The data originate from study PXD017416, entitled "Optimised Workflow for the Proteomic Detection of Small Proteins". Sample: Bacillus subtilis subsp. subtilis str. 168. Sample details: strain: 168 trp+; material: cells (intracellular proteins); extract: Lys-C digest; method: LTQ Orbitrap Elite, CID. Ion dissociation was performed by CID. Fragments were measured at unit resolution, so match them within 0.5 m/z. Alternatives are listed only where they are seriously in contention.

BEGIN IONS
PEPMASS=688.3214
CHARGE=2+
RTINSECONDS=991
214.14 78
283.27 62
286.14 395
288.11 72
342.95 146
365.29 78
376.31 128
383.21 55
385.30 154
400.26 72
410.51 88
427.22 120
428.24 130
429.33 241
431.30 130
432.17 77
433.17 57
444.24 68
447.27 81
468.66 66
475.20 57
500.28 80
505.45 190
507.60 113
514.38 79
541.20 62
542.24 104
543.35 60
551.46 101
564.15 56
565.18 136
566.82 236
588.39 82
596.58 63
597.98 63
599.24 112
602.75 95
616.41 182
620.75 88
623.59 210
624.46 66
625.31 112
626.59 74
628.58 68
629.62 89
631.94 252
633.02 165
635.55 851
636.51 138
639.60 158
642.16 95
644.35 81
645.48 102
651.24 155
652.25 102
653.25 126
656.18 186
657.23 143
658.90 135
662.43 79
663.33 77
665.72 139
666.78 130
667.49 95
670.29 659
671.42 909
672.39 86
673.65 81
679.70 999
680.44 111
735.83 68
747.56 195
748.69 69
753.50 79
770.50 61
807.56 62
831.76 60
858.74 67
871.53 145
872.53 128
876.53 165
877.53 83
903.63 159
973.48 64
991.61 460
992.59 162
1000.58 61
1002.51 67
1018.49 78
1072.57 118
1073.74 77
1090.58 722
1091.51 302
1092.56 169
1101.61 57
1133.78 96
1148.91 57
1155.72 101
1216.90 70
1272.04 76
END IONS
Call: ID[Carbamidomethyl]VDENQETAGK - probable
Theoretical neutral mass: 1374.6263 Da
Backbone bonds with an ion: 8 of 11
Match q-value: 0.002
Protein match: Thioredoxin (trxA, P14949)
Protein positions: 55-66
Organism: Bacillus subtilis
Measured neutral mass: 1374.628 Da
Order not shown by the fragments: N6-Q7, A10-K12
Explained peaks: 376.31 y4; 505.45 y5 +E; 747.56 y7 +NQ; 876.53 y8 +E; 991.61 y9 +D; 1090.58 y10 +V; 631.94 y11^2+ +D[Carbamidomethyl]; 286.14 b2 +ID[Carbamidomethyl]; 385.30 b3 +V; 500.28 b4 +D; 629.62 b5 +E; 871.53 b7 +NQ; 1000.58 b8 +E; 1101.61 b9 +T; 616.41 y6-NH3; 973.48 y9-H2O; 1072.57 y10-H2O; 679.70 precursor-H2O^2+; 748.69 y7 M+1; 877.53 y8 M+1; 992.59 y9 M+1; 1073.74 y10-H2O M+1; 1091.51 y10 M+1